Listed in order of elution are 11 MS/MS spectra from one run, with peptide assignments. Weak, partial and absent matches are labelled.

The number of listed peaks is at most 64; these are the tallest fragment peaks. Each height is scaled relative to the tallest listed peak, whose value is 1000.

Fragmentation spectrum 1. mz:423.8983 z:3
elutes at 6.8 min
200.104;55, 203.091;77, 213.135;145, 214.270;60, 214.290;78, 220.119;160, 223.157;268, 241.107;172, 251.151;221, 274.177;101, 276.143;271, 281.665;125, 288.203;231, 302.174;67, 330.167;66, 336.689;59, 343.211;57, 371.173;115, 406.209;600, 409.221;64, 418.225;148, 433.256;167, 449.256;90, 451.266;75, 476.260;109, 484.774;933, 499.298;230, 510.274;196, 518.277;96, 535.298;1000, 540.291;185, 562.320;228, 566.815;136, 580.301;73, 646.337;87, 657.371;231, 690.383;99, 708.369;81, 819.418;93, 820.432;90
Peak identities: 288.203 (y2 +IR); 213.135 (y3 2+ +H); 562.320 (y4 +H); 281.665 (y4 2+); 690.383 (y5 +Q); 819.418 (y6 +E); 510.274 (y7 2+ +K(+72.02)); 566.815 (y8 2+ +L); 251.151 (b2 +HL); 451.266 (b3 +K(+72.02)); 708.369 (b5 +EQ); 433.256 (b3-H2O); 223.157 (a2); 418.225 (precursor-NH3 3+)
Rank 1: HLK(+72.02)EQHHIR
Estimated confidence: 90%
Alternative assignments: none in contention
Modifications: lactylation on K3; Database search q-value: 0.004; Protein's organism: Homo sapiens; Order taken from the database: I8-R9

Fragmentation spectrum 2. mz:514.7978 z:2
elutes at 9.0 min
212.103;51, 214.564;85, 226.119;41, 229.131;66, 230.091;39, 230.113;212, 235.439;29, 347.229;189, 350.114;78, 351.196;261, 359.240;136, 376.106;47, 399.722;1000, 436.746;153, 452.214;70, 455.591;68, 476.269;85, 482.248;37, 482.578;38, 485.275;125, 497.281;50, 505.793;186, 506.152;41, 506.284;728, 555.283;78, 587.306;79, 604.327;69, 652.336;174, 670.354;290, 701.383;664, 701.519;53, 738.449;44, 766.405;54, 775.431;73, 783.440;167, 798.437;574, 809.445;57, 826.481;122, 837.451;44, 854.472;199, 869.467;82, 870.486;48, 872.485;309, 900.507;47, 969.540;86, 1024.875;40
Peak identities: 359.240 (y3 +IAR); 775.431 (y6 +K(+72.02)SE); 872.485 (y7 +P); 436.746 (y7 2+); 670.354 (b5); 783.440 (b6 +I); 854.472 (b7 +A); 229.131 (y2-NH3); 652.336 (b5-H2O); 766.405 (b6-NH3); 837.451 (b7-NH3); 826.481 (a7); 505.793 (precursor-H2O 2+); 506.284 (precursor-NH3 2+)
Rank 1: RPK(+72.02)SEIAR
Estimated confidence: 90%
Alternative assignments: none in contention
Modifications: lactylation on K3; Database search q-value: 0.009; Protein's organism: Homo sapiens; Order taken from the database: K3-E5

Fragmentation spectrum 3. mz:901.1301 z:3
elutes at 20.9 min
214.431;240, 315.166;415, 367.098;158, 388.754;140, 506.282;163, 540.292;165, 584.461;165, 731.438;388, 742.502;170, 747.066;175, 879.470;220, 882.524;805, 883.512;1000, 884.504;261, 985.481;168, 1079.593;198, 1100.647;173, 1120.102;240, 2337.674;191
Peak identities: 506.282 (y4); 731.438 (y6 +PK); 1079.593 (y10); 540.292 (y10 2+); 1120.102 (y24 2+); 315.166 (b3 +GGK(+72.02)); 985.481 (b22 2+); 879.470 (precursor-CH4SO 3+)
Rank 1: GGK(+72.02)M(+15.99)PGGPKPGGGPGLSTPGGHPKPPHR selected as M+1
Estimated confidence: 40%
Alternative assignments: something unlisted, 60%

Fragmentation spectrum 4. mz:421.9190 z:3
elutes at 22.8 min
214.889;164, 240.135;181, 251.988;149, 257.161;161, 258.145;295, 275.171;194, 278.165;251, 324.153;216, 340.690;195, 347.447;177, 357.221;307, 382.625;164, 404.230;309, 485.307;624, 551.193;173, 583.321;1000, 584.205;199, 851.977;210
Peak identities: 275.171 (y2 +QK); 485.307 (y4 +PI); 357.221 (b2 +K(+72.02)R); 583.321 (b4 +PE); 340.690 (b5 2+ +P); 257.161 (y2-H2O); 258.145 (y2-NH3); 324.153 (internal PEP)
Rank 1: K(+72.02)RPEPVPIQK
Estimated confidence: 90%
Alternative assignments: none in contention
Modifications: lactylation on K1; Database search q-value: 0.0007; Protein's organism: Homo sapiens; Order taken from the database: K1-R2, P3-E4, P7-I8, Q9-K10

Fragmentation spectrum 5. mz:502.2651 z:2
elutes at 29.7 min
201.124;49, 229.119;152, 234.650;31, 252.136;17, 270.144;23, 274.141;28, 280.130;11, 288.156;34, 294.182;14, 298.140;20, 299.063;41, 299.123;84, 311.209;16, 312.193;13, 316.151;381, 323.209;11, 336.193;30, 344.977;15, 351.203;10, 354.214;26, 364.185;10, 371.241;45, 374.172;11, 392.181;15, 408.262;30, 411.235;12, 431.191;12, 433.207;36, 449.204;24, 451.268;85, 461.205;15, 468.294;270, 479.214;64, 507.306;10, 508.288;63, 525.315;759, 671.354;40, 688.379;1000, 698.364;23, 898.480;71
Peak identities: 371.241 (y3 +PVR); 468.294 (y4 +P); 234.650 (y4 2+); 525.315 (y5 +G); 688.379 (y6 +Y); 316.151 (b2 +DK(+72.02)); 479.214 (b3 +Y); 354.214 (y3-NH3); 451.268 (y4-NH3); 508.288 (y5-NH3); 671.354 (y6-NH3); 298.140 (b2-H2O); 299.123 (b2-NH3); 461.205 (b3-H2O); 288.156 (a2); 252.136 (internal GPP); 294.182 (internal PPV); 336.193 (internal K(+72.02)Y-CO); 351.203 (internal GPPV); 364.185 (internal K(+72.02)Y)
Rank 1: DK(+72.02)YGPPVR
Estimated confidence: 75%
Alternative assignments: something unlisted, 25%

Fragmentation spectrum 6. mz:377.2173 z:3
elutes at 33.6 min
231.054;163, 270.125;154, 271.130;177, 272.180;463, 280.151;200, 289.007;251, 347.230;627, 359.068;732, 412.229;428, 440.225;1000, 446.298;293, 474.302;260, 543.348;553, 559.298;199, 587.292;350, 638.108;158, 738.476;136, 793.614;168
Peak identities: 347.230 (y2 +K(+72.02)K); 446.298 (y3 +V); 543.348 (y4 +P); 272.180 (y4 2+); 440.225 (b4); 587.292 (b5 +F); 412.229 (a4); 559.298 (a5)
Rank 1: DRPAFPVK(+72.02)K
Estimated confidence: 75%
Alternative assignments: DRPAFPVKK(+72.02), 15%
The fragments leave the site open.
Protein's organism: Homo sapiens

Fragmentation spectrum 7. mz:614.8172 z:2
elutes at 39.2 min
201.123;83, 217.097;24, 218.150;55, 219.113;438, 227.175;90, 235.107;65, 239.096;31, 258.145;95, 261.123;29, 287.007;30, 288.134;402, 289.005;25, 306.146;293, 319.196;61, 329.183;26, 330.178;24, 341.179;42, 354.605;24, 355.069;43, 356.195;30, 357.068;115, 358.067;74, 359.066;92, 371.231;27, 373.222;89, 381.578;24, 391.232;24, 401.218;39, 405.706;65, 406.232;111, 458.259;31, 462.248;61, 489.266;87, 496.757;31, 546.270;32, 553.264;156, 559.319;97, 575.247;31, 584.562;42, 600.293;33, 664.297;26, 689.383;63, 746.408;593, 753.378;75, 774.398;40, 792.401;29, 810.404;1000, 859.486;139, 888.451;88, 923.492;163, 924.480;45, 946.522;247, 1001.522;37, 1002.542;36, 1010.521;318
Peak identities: 218.150 (y2 +AK); 319.196 (y3 +T); 406.232 (y4 +S); 553.264 (y5 +M(+15.99)); 753.378 (y6 +K(+72.02)); 810.404 (y7 +G); 405.706 (y7 2+); 923.492 (y8 +I); 462.248 (y8 2+); 1010.521 (y9 +S); 219.113 (b2 +AF); 306.146 (b3 +S); 201.123 (y2-NH3); 489.266 (y5-CH4SO); 689.383 (y6-CH4SO); 746.408 (y7-CH4SO); 792.401 (y7-H2O); 859.486 (y8-CH4SO); 946.522 (y9-CH4SO); 496.757 (y9-H2O 2+); 288.134 (b3-H2O); 401.218 (b4-H2O); 330.178 (b6-NH3 2+); 217.097 (internal FS-H2O); 235.107 (internal FS); 258.145 (internal GK(+72.02)); 371.231 (internal IGK(+72.02)); 458.259 (internal SIGK(+72.02))
Rank 1: AFSIGK(+72.02)M(+15.99)STAK
Estimated confidence: 90%
Alternative assignments: none in contention
Modifications: lactylation on K6 and oxidation on M7; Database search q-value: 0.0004; Protein's organism: Homo sapiens; Order taken from the database: A1-F2, A10-K11

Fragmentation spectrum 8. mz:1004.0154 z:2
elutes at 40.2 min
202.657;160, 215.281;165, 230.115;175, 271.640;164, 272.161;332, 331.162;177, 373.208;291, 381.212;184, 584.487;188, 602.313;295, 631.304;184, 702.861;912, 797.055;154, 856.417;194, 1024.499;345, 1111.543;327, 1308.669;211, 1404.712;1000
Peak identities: 631.304 (y5); 856.417 (y7 +PQ); 1024.499 (y9 +PA); 1111.543 (y10 +S); 1404.712 (y13 +PPV); 702.861 (y13 2+); 272.161 (b2 +AK(+72.02)); 373.208 (b3 +T); 602.313 (b5 +QT); 230.115 (internal TQ); 331.162 (internal TQT); 381.212 (internal PPVS)
Rank 1: AK(+72.02)TQTPPVSPAPQPTEER selected as M+1
Estimated confidence: 40%
Alternative assignments: something unlisted, 60%

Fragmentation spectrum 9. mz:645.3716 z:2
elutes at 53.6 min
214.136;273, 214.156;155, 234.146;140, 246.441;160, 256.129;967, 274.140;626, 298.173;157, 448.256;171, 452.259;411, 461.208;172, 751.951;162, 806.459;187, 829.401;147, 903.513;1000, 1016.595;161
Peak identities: 234.146 (y2 +SK); 806.459 (y7); 903.513 (y8 +P); 452.259 (y8 2+); 1016.595 (y9 +L); 274.140 (b3 +SSV); 256.129 (b3-H2O); 298.173 (internal PK(+72.02))
Rank 1: SSVLPK(+72.02)ASTLSK
Estimated confidence: 40%
Alternative assignments: something unlisted, 60%

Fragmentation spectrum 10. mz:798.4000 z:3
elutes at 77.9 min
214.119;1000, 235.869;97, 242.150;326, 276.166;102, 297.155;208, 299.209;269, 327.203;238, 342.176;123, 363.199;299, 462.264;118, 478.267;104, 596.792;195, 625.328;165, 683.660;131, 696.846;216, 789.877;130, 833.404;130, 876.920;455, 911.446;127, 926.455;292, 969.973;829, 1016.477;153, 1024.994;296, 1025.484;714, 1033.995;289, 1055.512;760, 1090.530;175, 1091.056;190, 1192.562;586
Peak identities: 276.166 (y2 +TR); 363.199 (y3 +S); 462.264 (y4 +V); 625.328 (y5 +Y); 911.446 (y8 +GTQ); 1055.512 (y10 +GS); 1192.562 (y11 +H); 596.792 (y11 2+); 696.846 (y12 2+ +K(+72.02)); 789.877 (y13 2+ +W); 833.404 (y14 2+ +S); 876.920 (y15 2+ +S); 926.455 (y16 2+ +V); 969.973 (y17 2+ +S); 1033.995 (y18 2+ +Q); 1090.530 (y19 2+ +I); 214.119 (b3 +GGV); 327.203 (b4 +I); 1024.994 (y18-H2O 2+); 1025.484 (y18-NH3 2+); 299.209 (a4); 242.150 (internal IQ)
Rank 1: GGVIQSVSSWK(+72.02)HGSGTQYVSTR
Estimated confidence: 90%
Alternative assignments: none in contention
Modifications: lactylation on K11; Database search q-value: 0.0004; Protein's organism: Homo sapiens; Order taken from the database: G1-V3, G13-S14, G15-Q17, T21-R22

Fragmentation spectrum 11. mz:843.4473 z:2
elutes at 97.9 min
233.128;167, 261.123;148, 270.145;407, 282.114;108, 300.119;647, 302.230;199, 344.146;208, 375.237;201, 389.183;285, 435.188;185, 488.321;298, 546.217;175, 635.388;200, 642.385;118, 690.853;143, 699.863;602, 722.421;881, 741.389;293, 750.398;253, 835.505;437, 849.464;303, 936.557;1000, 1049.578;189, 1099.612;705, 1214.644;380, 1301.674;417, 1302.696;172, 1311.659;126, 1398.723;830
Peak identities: 375.237 (y2 +K(+72.02)R); 488.321 (y3 +L); 635.388 (y4 +F); 722.421 (y5 +S); 835.505 (y6 +L); 936.557 (y7 +T); 1099.612 (y8 +Y); 1214.644 (y9 +D); 1301.674 (y10 +S); 1398.723 (y11 +P); 699.863 (y11 2+); 750.398 (y12 2+ +T); 1311.659 (b12); 690.853 (y11-H2O 2+); 741.389 (y12-H2O 2+); 270.145 (b3-H2O); 300.119 (internal PSD)
Rank 1: VSTPSDYTLSFLK(+72.02)R
Estimated confidence: 75%
Alternative assignments: something unlisted, 25%

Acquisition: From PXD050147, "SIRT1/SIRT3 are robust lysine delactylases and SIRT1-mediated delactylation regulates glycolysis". Taxon: Homo sapiens. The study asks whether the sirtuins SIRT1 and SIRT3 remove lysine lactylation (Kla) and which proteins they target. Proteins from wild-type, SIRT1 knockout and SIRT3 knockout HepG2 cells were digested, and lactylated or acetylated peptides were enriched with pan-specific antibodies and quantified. HepG2 cell lysates were digested in solution with trypsin. Peptides were enriched with pan anti-Kla or pan anti-Kac antibody beads in NETN buffer, eluted with 0.1% TFA, and analysed label-free on a Q Exactive HF. Sample details: strain: HepG2; material: cells; health: hepatoblastoma; genotype: SIRT1 knockout; extract: lysine lactylation peptide enrichment (pan anti-Kla). Proteins were subjected to digestion with trypsin. Data were collected with HCD fragmentation on Q Exactive HF.